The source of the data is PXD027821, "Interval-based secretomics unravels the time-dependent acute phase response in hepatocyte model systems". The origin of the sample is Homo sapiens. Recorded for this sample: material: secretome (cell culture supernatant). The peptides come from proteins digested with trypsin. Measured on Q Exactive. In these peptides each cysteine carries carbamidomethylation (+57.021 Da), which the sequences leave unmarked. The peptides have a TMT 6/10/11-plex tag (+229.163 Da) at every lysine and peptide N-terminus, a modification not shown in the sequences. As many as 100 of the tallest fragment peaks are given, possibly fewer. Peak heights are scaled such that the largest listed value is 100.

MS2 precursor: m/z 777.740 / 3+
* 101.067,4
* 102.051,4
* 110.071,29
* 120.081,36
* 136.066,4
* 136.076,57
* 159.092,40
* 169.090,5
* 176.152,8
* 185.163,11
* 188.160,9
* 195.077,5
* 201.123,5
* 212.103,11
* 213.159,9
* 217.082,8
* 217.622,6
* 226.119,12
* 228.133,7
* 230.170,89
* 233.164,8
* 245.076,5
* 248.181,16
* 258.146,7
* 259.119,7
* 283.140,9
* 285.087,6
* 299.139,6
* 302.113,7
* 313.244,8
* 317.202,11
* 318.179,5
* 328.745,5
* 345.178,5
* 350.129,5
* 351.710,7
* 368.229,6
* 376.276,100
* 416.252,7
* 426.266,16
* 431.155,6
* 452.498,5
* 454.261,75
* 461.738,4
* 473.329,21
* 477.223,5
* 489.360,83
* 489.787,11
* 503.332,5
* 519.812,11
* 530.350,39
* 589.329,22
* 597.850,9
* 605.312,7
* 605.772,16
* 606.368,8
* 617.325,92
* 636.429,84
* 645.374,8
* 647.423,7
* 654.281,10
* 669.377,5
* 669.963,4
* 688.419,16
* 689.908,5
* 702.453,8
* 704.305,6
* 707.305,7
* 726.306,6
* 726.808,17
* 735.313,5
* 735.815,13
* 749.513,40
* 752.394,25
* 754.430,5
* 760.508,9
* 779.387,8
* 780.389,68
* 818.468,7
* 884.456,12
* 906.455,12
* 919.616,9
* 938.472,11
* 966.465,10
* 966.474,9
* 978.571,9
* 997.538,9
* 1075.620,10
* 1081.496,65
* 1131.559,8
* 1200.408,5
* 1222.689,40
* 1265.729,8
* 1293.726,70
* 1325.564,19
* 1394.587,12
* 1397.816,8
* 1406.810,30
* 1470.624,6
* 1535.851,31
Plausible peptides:
  SHYYWDEDSGLLFLK, 99%
Formula: C105[13C]8H161N21[15N]2O30
Monoisotopic mass: 2330.1989 Da
Matched intensity: 60%
Bond coverage: 14 of 14
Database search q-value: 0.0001
From protein: Cell migration-inducing and hyaluronan-binding protein (CEMIP, Q8WUJ3)
Measured neutral mass: 2330.198 Da
Order not fixed by the main ion series: none
Fragment annotation: 110.071 is imm(H) | 120.081 is imm(F) | 136.076 is imm(Y) | 159.092 is imm(W) | 217.082 is int. DE-CO | 230.170 is tag ion | 245.076 is int. DE | 258.146 is int. SGL | 302.113 is int. WD | 317.202 is b1 | 376.276 is y1 | 426.266 is a2 | 431.155 is int. WDE | 454.261 is b2 | 489.360 is y2 | 589.329 is a3 | 605.772 is b7++ | 617.325 is b3 | 636.429 is y3 | 654.281 is b8-H2O++ | 726.306 is b10-H2O++ | 735.313 is b10++ | 749.513 is y4 | 752.394 is a4 | 780.389 is b4 | 919.616 is y6 | 938.472 is a5 | 966.465 is b5 | 1081.496 is b6 | 1325.564 is b8 | 1394.587 is b9-H2O